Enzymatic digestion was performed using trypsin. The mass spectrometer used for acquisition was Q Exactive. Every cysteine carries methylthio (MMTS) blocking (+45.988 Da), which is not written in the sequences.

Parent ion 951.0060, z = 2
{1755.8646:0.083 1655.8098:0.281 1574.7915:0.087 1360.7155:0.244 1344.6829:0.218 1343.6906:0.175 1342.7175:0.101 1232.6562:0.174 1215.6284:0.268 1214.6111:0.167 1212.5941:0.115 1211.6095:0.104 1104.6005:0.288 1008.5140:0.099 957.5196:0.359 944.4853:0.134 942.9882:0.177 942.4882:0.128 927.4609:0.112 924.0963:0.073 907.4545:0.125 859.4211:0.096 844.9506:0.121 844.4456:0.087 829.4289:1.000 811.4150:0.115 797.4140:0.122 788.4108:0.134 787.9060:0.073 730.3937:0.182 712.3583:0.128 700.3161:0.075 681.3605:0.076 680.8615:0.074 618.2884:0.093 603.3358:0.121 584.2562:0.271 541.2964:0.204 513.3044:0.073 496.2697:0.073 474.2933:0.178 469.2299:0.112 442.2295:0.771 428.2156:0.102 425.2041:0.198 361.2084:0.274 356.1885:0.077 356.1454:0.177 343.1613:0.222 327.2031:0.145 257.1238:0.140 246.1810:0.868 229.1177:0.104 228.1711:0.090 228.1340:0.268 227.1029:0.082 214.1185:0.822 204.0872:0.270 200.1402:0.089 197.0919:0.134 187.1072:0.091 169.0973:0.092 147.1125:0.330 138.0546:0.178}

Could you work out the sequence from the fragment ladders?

Precursor at m/z 951.0060 and 2+, hence neutral mass 1899.997 Da.

y-ion ladder, read starting at the C-terminus, from H2O plus a proton (19.018):
y1 147.1125: +128.0947 = K
y2 246.1810: +99.0685 = V
y3 361.2084: +115.0274 = D
y4 474.2933: +113.0849 = L/I
y5 603.3358: +129.0425 = E
y7 829.4289: +226.0931 = a gap that fits E + P (order open)
y8 957.5196: +128.0907 = K
y9 1104.6005: +147.0809 = F
y10 1232.6562: +128.0557 = Q
y11 1360.7155: +128.0593 = Q
y13 1574.7915: +214.0760 = a gap that fits D + V (order open)
Remaining mass between the last y ion and MH+: 326.21 = an open gap

Start at 1.007 (a proton) and follow the b series from the N-terminus:
b2 214.1185: +213.1112 = a gap that fits G + R, or N + V (order open)
b3 327.2031: +113.0846 = L/I
b4 442.2295: +115.0264 = D
b5 541.2964: +99.0669 = V
b7 797.4140: +256.1176 = a gap consistent with Q + Q
b8 944.4853: +147.0713 = F
b(n) 1655.8098: +711.3245 = an open gap
The last b ion falls 227.18 short of MH+ minus water, which corresponds to an open gap

These steps get as far as [213.1112]LDVQQFK[226.0931]ELDVK, leaving the gaps open. I and L are not distinguished.

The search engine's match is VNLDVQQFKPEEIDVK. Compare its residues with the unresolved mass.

213.1112 = VN (calculated 213.111)
226.0931 = PE (calculated 226.095)
Its calculated mass is 1899.994 Da, and the precursor gives 1899.997.

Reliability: 0.99
Fragment assignments: 147.1125 [y1]; 197.0919 [b2-NH3]; 200.1402 [NL-CO internal]; 214.1185 [b2]; 227.1029 [PE internal]; 228.1340 [NL internal]; 228.1711 [y2-H2O]; 229.1177 [LD internal]; 246.1810 [y2]; 257.1238 [QQ internal]; 327.2031 [b3]; 343.1613 [NLD internal]; 356.1454 [PEE internal]; 361.2084 [y3]; 425.2041 [b4-NH3]; 442.2295 [b4]; 469.2299 [PEEI internal]; 474.2933 [y4]; 513.3044 [a5]; 541.2964 [b5]; 584.2562 [PEEID internal]; 603.3358 [y5]; 680.8615 [y11++]; 681.3605 [y11++ isotope]; 730.3937 [y12++]; 787.9060 [y13++]; 788.4108 [y13++ isotope]; 797.4140 [b7]; 811.4150 [y7-H2O]; 829.4289 [y7]; 844.4456 [y14++]; 844.9506 [y14++ isotope]; 927.4609 [b8-NH3]; 942.4882 [precursor-NH3++]; 942.9882 [precursor-NH3++ isotope]; 944.4853 [b8]; 957.5196 [y8]; 1104.6005 [y9]; 1215.6284 [y10-NH3]; 1232.6562 [y10]; 1342.7175 [y11-H2O]; 1343.6906 [y11-NH3]; 1344.6829 [y11-NH3 isotope]; 1360.7155 [y11]; 1574.7915 [y13]; 1655.8098 [b14]